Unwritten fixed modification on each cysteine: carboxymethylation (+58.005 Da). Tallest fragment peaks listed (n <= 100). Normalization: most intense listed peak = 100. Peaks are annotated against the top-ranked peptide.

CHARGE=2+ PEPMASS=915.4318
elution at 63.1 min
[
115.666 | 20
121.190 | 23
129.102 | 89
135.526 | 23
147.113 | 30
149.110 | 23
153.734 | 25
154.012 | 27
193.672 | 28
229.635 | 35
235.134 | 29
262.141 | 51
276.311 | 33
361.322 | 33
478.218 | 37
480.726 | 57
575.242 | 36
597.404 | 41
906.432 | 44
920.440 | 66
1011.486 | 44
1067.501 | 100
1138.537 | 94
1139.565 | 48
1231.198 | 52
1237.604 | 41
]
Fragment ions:
mz,ion
147.11,y1
262.14,y2
478.22,y4
920.44,y8
1067.50,y9
1138.54,y10
1237.60,y11
1011.49,b9
129.10,y1-H2O
575.24,b5-H2O
906.43,parent-H2O++
Interpretation: KTCTTVAFTQVNSEDK [0.99]
Modifications: only the fixed ones
Calculated mass: 1828.8513 Da
Precursor mass error: -1.2 ppm
Explained intensity: 56%
Bonds covered: 8 of 15
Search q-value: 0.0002
Measured neutral mass: 1828.849 Da

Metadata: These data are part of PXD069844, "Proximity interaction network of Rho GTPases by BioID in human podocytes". This sample is of Homo sapiens origin. The sample: material: immortalized podocytes, streptavidin pulldown; treatment: BioID bait Rac1; genotype: nucleotide-free mutant. Proteolytic enzyme: trypsin. Data were collected on Orbitrap Fusion.